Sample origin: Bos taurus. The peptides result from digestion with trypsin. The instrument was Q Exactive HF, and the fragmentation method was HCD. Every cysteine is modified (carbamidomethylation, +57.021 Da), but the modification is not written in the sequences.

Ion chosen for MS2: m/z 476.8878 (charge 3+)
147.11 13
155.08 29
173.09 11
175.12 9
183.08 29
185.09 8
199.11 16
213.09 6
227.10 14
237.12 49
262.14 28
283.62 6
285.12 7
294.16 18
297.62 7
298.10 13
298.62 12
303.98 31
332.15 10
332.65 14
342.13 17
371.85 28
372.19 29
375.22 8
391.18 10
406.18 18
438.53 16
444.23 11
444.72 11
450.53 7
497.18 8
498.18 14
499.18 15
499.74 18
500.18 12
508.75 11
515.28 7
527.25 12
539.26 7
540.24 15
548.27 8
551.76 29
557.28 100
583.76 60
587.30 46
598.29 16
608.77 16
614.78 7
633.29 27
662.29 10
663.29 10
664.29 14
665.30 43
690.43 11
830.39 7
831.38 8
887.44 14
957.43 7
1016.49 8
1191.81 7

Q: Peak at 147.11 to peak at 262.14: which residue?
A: Subtraction gives 115.03, which matches the residue mass of aspartate (D) (115.03).

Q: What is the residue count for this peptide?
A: A total of 13 residues.

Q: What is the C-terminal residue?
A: It is lysine (K).

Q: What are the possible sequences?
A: EADPEDGKPVEDK, 99%

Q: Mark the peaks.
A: 147.11 [y1], 173.09 [a2], 183.08 [b2-H2O], 262.14 [y2], 294.16 [y5++], 298.10 [b3-H2O], 342.13 [DPE internal], 371.85 [y10+++], 372.19 [y10+++ M+1], 391.18 [y3], 444.23 [y8++], 499.74 [y9-H2O++], 508.75 [y9++], 527.25 [PEDGK internal], 548.27 [y10-H2O++], 557.28 [y10++], 587.30 [y5], 614.78 [y11++], 887.44 [y8], 1016.49 [y9]